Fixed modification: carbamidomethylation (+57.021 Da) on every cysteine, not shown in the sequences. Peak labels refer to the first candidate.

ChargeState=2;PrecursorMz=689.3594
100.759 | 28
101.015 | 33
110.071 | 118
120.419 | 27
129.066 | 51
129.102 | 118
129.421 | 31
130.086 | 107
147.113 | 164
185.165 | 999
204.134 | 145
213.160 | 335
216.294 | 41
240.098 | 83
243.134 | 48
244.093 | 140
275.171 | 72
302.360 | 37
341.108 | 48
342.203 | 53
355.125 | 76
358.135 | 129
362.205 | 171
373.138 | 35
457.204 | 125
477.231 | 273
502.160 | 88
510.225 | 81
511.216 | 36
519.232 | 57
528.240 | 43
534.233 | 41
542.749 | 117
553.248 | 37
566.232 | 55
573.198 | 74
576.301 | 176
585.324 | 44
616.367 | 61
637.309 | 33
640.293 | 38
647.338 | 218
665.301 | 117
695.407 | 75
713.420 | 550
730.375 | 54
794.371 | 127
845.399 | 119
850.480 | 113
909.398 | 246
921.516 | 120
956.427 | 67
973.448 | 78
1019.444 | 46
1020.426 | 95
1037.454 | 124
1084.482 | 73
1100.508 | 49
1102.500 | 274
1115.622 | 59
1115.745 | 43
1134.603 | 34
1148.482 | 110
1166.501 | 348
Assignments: 110.07 immonium H; 129.10 y1-H2O; 130.09 y1-NH3; 147.11 y1; 244.09 b2; 341.11 b3-NH3; 358.14 b3; 457.20 b4; 511.22 b5-NH3; 528.24 b5; 616.37 y6; 637.31 a6; 665.30 b6; 695.41 y7-H2O; 713.42 y7; 850.48 y8; 921.52 y9; 1100.51 b11-H2O
Best hit: DQNVAHPPASTIK
Estimated confidence: 0.99
Alternative assignments: -
PTMs: none
Elemental formula: C59H96N18O20
Monoisotopic mass: 1376.7048 Da
Error: -0.4 ppm
Share of listed intensity explained: 28%
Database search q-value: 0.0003
Protein match: D-alanyl-D-alanine carboxypeptidase DacB2 (dacB2, I6Y204)
Position in protein: 60-72
Taxon: Mycobacterium tuberculosis
Order taken from the database: D1-Q2, P8-I12
Apparently also in the isolation window: VIEQDM[Oxidation]AVDSAGK, 2+, precursor 689.83. Ions: 204.13 y2; 213.16 b2; 275.17 y3; 342.20 b3; 362.21 y4; 477.23 y5; 576.30 y6; 647.34 y7; 794.37 y8; 909.40 y9; 1037.45 y10; 1166.50 y11

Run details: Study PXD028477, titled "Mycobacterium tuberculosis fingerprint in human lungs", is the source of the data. Species listed for the study: Homo sapiens and Mycobacterium tuberculosis H37Rv. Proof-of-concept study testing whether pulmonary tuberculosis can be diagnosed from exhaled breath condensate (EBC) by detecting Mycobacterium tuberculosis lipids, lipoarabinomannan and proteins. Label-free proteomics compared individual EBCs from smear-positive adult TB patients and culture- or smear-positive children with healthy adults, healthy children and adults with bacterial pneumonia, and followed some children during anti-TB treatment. Experimental condition: material: exhaled breath condensate; extract: total protein, trypsin digest. Enzymatic digestion was performed using trypsin. Instrument | Q Exactive HF-X.